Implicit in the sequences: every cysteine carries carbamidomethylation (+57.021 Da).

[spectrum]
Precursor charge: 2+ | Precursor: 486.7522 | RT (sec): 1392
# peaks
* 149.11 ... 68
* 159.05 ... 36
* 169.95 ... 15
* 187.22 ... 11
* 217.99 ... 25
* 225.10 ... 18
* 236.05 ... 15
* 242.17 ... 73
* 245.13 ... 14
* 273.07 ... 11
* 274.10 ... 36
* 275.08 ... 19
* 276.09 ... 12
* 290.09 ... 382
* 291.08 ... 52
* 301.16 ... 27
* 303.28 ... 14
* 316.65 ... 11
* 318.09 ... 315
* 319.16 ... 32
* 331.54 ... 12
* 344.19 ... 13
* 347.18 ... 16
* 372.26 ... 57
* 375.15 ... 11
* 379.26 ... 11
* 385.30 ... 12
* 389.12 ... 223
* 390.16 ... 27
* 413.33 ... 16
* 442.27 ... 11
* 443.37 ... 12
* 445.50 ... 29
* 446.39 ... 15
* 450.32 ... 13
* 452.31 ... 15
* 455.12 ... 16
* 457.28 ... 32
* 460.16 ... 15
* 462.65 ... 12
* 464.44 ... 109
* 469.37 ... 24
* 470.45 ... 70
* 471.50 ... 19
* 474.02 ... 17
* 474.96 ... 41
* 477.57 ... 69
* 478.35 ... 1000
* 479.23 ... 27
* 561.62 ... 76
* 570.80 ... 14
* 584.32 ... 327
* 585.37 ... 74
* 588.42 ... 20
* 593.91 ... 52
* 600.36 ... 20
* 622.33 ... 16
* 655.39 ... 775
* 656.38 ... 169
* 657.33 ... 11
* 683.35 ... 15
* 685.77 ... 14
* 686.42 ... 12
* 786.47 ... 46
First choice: WMAPPSVGK
Conf.: 98%
Formula: C45H69N11O11S
Bond coverage: 3 of 8
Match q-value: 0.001
Measured neutral mass: 971.490 Da
Order not shown by the fragments: P4-K9
Peak labels:
- 290.09: a2
- 318.09: b2
- 372.26: y4-H2O
- 389.12: b3
- 584.32: y6
- 585.37: y6 13C
- 655.39: y7
- 656.38: y7 13C
- 786.47: y8

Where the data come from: The sample derives from Trypanosoma brucei brucei TREU927. Recorded for this sample: strain: TREU927; material: affinity-purified mitoribosomal small subunit assembly intermediate. Proteins were subjected to digestion with trypsin. Analysis was carried out on LTQ Orbitrap Elite. Fragment m/z values are accurate only to about 0.5.